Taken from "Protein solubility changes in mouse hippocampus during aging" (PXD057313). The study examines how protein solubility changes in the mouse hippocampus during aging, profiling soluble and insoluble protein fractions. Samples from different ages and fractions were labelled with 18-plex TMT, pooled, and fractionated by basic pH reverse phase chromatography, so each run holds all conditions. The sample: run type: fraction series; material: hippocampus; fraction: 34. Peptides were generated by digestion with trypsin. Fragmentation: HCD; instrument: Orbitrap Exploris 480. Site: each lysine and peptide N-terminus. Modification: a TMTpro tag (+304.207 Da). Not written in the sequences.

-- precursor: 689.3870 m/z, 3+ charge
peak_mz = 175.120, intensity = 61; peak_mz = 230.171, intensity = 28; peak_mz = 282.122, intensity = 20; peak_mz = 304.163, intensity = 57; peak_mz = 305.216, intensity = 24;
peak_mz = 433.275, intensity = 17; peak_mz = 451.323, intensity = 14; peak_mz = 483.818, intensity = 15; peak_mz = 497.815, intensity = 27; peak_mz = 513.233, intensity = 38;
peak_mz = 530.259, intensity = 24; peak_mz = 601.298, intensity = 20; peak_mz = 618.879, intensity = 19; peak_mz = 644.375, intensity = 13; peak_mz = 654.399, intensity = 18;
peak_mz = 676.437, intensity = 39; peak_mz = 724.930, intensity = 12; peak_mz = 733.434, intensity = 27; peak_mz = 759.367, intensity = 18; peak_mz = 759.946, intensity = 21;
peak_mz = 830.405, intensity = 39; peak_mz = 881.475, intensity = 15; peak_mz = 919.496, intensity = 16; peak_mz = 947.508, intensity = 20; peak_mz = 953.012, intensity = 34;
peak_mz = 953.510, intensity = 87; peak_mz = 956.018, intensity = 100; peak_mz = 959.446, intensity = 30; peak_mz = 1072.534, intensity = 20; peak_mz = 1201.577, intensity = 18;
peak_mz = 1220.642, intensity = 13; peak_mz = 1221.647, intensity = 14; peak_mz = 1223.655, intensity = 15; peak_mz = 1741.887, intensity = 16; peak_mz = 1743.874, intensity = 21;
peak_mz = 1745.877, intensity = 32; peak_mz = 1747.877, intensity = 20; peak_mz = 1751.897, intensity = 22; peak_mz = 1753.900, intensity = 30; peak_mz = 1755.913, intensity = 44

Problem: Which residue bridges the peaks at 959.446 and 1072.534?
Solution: Spacing 113.088 -> leucine or isoleucine (L/I), residue mass 113.084.

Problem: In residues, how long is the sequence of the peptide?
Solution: Number of residues: 13.

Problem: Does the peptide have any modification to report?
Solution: Negative.

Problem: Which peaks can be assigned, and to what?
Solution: y1 = 175.120; y2 = 304.163; y4 = 530.259; y5 = 601.298; y7 = 759.367; y8 = 830.405; y9 = 959.446; y10 = 1072.534; y11 = 1201.577; b1 = 433.275; b3 2+ = 497.815; b5 2+ = 618.879; b6 2+ = 654.399; b8 2+ = 733.434; y4-NH3 = 513.233; b9-H2O 2+ = 759.946; tag ion = 305.216

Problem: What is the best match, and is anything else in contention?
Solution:
* QKELEAASAPEER - secure, 99%

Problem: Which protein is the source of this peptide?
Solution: Eukaryotic translation initiation factor 4 gamma 3 (Eif4g3, Q80XI3), residues 854 to 866.

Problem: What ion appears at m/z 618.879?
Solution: The signal at m/z 618.879 corresponds to b5 2+, namely the first 5 residues (QKELE), charge 2+.

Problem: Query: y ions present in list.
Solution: y1, y2, y4, y5, y7, y8, y9, y10 and y11.

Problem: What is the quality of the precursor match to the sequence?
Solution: Taking 689.3840 as the calculated m/z, the error equals +4.4 ppm.